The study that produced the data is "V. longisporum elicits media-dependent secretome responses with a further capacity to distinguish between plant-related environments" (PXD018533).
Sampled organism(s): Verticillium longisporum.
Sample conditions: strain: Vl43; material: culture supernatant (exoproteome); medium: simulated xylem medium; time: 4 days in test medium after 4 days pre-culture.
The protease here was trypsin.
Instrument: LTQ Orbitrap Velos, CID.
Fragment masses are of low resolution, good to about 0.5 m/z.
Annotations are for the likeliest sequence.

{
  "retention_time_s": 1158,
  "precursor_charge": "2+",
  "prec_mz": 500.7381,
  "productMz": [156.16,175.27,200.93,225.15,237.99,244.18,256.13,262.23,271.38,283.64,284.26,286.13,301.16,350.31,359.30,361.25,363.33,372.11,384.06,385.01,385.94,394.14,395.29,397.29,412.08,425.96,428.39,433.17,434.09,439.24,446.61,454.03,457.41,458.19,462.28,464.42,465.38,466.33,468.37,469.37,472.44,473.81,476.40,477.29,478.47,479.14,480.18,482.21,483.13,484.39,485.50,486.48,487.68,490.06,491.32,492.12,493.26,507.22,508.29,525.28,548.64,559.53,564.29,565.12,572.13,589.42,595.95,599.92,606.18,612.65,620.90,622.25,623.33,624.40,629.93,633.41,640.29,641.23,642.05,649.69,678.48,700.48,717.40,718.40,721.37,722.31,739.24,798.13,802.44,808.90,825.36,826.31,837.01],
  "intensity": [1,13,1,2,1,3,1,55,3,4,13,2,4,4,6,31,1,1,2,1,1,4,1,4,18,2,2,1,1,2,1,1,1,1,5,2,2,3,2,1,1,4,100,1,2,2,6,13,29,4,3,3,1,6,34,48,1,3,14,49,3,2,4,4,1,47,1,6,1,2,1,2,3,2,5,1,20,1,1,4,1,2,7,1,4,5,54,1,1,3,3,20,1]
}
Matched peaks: 175.27 [y1] | 262.23 [y2] | 361.25 [y3] | 476.40 [y4] | 589.42 [y5] | 717.40 [y6] | 284.26 [b3] | 412.08 [b4] | 525.28 [b5] | 640.29 [b6] | 739.24 [b7] | 826.31 [b8] | 244.18 [y2-H2O] | 700.48 [y6-NH3] | 394.14 [b4-H2O] | 507.22 [b5-H2O] | 508.29 [b5-NH3] | 623.33 [b6-NH3] | 721.37 [b7-H2O] | 722.31 [b7-NH3] | 492.12 [precursor-H2O++] | 395.29 [b4-H2O isotope] | 477.29 [y4 isotope] | 624.40 [b6-NH3 isotope] | 641.23 [b6 isotope] | 718.40 [y6 isotope]
Assignment: N[-17.0265]GEQLDVSR
P(correct): 70%
Also possible: none found
Neutral mass: 999.462 Da